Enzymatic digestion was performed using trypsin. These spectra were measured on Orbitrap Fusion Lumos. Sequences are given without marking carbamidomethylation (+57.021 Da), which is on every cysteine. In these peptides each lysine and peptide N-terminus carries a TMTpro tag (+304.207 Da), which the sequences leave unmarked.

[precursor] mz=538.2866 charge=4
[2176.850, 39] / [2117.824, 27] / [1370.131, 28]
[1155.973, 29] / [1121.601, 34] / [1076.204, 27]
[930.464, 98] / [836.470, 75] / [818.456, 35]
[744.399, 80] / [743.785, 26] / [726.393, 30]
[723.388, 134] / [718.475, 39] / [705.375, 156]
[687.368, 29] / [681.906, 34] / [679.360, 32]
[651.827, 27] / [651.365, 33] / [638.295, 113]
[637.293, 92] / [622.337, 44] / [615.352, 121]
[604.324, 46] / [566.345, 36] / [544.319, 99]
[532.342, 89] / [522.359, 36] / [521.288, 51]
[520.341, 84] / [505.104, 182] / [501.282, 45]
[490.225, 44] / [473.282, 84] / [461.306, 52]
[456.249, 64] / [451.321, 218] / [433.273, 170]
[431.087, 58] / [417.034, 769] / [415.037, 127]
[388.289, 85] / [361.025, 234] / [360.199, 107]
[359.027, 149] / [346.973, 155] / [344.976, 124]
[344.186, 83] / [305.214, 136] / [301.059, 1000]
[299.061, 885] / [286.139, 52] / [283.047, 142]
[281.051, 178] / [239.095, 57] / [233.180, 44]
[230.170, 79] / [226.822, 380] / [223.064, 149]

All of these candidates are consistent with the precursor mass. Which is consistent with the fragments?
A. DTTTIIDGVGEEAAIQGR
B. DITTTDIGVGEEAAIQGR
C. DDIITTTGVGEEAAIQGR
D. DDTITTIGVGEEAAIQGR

A, which is DTTTIIDGVGEEAAIQGR.

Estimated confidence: confident
Assignments:
705.375 b4-H2O
305.214 intact tag
723.388 b4
615.352 y6
360.199 y3
544.319 y5
930.464 y9
473.282 y4
744.399 y7
836.470 b5
521.288 b2
604.324 b3-H2O
622.337 b3
818.456 b5-H2O
1121.601 b8
726.393 y7-H2O